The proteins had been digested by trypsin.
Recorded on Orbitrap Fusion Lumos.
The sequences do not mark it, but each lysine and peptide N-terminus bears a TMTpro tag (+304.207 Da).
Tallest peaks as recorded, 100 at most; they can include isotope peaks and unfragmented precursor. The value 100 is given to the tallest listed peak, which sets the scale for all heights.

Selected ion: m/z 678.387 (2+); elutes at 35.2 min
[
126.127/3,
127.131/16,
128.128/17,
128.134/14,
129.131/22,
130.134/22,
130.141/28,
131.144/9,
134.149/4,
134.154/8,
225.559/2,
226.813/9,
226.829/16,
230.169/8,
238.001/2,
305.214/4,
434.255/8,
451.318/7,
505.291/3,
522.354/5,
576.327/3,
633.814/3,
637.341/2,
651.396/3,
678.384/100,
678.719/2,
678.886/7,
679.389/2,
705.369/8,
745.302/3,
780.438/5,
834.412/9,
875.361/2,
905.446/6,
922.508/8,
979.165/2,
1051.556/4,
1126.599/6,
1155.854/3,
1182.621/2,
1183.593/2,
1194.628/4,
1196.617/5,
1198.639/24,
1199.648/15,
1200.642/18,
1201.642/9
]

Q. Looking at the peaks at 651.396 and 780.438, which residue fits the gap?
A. Peak-to-peak difference 129.042; matches glutamate (E), residue mass 129.043.

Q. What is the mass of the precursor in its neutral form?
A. Subtract 1.00728 from the m/z and multiply the result by 2: 1354.759 Da.

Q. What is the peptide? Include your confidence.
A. EAAEQ(+0.98)AK (0.99)

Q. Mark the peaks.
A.
mz,ion
126.127,reporter
127.131,reporter
128.128,reporter
128.134,reporter
129.131,reporter
130.134,reporter
130.141,reporter
131.144,reporter
134.149,reporter
134.154,reporter
305.214,cleaved tag
434.255,b(1)
451.318,y(1)
505.291,b(2)
522.354,y(2)
576.327,b(3)
651.396,y(3)
678.384,parent(2+)
678.886,parent(2+)+i
679.389,parent(2+)+2i
705.369,b(4)
780.438,y(4)
834.412,b(5)
905.446,b(6)
922.508,y(6)

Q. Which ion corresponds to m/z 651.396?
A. m/z 651.396 corresponds to y(3), i.e. the last 3 residues (QAK), charge 1+.